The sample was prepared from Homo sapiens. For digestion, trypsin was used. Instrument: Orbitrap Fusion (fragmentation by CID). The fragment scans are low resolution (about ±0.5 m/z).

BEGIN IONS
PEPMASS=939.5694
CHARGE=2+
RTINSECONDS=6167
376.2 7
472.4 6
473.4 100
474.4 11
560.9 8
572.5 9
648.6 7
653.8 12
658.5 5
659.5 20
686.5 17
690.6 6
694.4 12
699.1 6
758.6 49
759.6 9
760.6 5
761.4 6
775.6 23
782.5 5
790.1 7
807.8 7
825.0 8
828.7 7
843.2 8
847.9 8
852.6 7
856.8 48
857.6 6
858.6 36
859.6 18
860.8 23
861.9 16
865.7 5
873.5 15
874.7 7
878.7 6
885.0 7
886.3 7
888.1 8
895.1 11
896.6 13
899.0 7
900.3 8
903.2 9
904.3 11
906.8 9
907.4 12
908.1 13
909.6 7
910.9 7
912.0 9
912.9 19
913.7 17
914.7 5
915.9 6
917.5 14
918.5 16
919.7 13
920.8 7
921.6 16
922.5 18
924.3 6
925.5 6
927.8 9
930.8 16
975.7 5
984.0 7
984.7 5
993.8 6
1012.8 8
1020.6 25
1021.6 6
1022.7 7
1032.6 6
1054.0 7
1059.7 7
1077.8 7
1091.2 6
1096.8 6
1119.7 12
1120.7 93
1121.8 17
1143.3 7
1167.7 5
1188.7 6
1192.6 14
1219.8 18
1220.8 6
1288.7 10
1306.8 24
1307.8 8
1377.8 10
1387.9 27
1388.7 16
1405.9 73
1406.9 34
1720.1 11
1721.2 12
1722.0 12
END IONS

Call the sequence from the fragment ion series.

The precursor, m/z 939.5694 with charge state 2+, has neutral mass 1877.124 Da.

From the C-terminus, the y series, with water plus one proton (19.018) as its origin:
y1 376.2: +357.2 = K(+229.16)
y2 473.4: +97.2 = P
y3 572.5: +99.1 = V
y4 659.5: +87.0 = S
y5 758.6: +99.1 = V
y6 873.5: +114.9 = D
y7 1020.6: +147.1 = F
y9 1192.6: +172.0 = a gap (could be A + T, or D + G, in either order)
MH+ minus the last y ion: 685.5 = a gap (could be K(+229.16) + V, after taking off the terminal +229.16, in either order)

From the N-terminus, the b series, with one proton (1.007) as its origin:
b2 686.5: +685.5 = a gap (could be K(+229.16) + V, after taking off the terminal +229.16, in either order)
b4 858.6: +172.1 = a gap (could be A + T, or D + G, in either order)
b6 1120.7: +262.1 = a gap (could be D + F, or D + M(+15.99), or M + M, or V + Y, in either order)
b7 1219.8: +99.1 = V
b8 1306.8: +87.0 = S
b9 1405.9: +99.1 = V
Step from the final b ion to the whole peptide (MH+ - H2O): 454.2 = a gap (could be K(+229.16) + P, in either order)

Result: {685.5}{172.1}FDVSVPK(tmt), incomplete where a mass is shown.

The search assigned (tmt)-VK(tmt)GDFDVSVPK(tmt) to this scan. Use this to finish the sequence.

The gap of 685.5 is (tmt)-VK(tmt), calculated 685.489.
The gap of 172.1 is GD, calculated 172.048.
Total: 1877.123 Da calculated, 1877.124 Da from the precursor.

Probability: 99%
Matched peaks: 376.2 -> y1+, 473.4 -> y2+, 572.5 -> y3+, 659.5 -> y4+, 758.6 -> y5+, 873.5 -> y6+, 1020.6 -> y7+, 1192.6 -> y9+, 775.6 -> y10++, 686.5 -> b2+, 858.6 -> b4+, 1120.7 -> b6+, 560.9 -> b6++, 1219.8 -> b7+, 1306.8 -> b8+, 1405.9 -> b9+, 1288.7 -> b8-H2O+, 1387.9 -> b9-H2O+, 658.5 -> a2+, 1377.8 -> a9+, 930.8 -> parent-H2O++, 474.4 -> y2+ 13C, 759.6 -> y5+ 13C, 859.6 -> b4+ 13C, 1021.6 -> y7+ 13C, 1121.8 -> b6+ 13C, 1220.8 -> b7+ 13C, 1307.8 -> b8+ 13C, 1388.7 -> b9-H2O+ 13C, 1406.9 -> b9+ 13C